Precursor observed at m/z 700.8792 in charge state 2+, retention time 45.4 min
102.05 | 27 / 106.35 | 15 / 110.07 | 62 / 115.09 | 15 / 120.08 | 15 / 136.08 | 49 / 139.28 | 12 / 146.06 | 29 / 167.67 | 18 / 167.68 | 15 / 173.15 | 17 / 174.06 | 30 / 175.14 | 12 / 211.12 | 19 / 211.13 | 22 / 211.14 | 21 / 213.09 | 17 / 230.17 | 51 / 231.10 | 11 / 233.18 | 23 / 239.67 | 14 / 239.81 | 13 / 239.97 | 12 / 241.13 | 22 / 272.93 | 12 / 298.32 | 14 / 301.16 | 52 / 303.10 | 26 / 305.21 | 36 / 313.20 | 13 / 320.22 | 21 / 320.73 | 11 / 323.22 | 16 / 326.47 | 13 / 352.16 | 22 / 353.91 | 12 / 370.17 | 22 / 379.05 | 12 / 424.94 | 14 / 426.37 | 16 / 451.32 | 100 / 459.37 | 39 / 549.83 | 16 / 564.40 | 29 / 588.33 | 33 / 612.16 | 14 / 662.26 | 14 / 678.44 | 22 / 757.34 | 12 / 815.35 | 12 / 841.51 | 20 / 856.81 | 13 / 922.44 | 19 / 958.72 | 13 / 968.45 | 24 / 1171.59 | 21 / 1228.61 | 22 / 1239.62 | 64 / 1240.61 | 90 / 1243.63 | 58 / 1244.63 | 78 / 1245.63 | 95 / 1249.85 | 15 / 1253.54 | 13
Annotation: y1 +K(tmtpro) at 451.32 | y2 +L at 564.40 | y3 +N at 678.44 | y4 +Y at 841.51 | y6 2+ +TR at 549.83 | b1 +(ac)-M at 174.06 | b2 +E at 303.10 | a1 at 146.06 | imm(E) at 102.05 | imm(Y) at 136.08 | cleaved tag at 305.21
Best hit: (ac)-METRYNLK(tmtpro) (prob. 99%)
Formula: C55[13C]7H102N14[15N]2O18S | Matched intensity: 23% | Bonds covered: 6 of 7

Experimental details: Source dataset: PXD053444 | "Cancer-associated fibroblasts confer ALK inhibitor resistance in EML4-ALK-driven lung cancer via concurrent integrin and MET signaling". In terms of species, the sample is from Homo sapiens. Sample conditions: run type: fraction series; extract: whole proteome (no phospho-enrichment); tmt channels: vehicle (DMSO) or ALK inhibitor (AL1), monoculture or coculture with fibroblasts, 4 replicates each; fraction: 11. The proteins underwent trypsin digestion. Mass spectrometer Q Exactive, fragmentation HCD.